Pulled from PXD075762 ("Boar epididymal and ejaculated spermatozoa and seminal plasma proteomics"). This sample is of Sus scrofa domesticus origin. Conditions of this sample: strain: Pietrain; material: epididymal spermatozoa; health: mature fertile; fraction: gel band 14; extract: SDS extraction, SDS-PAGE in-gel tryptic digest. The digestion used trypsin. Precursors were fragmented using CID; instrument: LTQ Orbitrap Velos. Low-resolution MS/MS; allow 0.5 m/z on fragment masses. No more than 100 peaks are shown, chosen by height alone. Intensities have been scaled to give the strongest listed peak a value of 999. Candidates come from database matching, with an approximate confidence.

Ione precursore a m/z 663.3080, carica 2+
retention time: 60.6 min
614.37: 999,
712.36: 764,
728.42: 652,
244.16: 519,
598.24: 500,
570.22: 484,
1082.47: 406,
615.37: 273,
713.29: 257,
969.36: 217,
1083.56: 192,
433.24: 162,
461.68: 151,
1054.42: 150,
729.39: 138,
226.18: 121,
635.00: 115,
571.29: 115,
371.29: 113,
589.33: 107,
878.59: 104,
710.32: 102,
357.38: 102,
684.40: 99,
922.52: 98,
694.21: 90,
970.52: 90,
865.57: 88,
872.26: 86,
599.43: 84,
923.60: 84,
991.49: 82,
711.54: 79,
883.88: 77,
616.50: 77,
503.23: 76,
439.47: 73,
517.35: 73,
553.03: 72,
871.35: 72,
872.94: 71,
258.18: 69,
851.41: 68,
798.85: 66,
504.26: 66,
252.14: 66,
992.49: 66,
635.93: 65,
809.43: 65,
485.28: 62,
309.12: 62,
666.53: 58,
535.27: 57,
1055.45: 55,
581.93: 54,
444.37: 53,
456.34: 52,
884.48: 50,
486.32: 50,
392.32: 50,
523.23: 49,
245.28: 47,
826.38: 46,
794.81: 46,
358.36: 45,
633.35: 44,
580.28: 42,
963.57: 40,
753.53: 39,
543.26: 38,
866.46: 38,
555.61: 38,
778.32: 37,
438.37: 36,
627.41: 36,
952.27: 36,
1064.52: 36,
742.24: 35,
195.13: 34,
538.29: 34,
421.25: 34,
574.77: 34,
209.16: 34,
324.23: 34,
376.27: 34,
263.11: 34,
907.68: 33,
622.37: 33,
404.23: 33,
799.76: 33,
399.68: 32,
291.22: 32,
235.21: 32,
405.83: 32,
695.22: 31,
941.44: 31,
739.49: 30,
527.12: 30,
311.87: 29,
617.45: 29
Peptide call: C[Pyro-carbamidomethyl]LFGHNPC[Carbamidomethyl]LPK
Estimated probability: 75%
Identified fragments: 226.18 -> y2-H2O; 244.16 -> y2; 357.38 -> y3; 376.27 -> a3; 404.23 -> b3; 433.24 -> a4 or y7²⁺; 461.68 -> y8²⁺; 517.35 -> y4; 580.28 -> b5-H2O; 598.24 -> b5; 599.43 -> b5 isotope; 614.37 -> y5; 615.37 -> y5 isotope; 694.21 -> b6-H2O; 712.36 -> b6; 713.29 -> b6 isotope; 728.42 -> y6; 729.39 -> y6 isotope; 809.43 -> b7; 865.57 -> y7; 866.46 -> y7 isotope; 922.52 -> y8; 941.44 -> a8; 969.36 -> b8; 970.52 -> b8 isotope; 1064.52 -> b9-H2O; 1082.47 -> b9; 1083.56 -> b9 isotope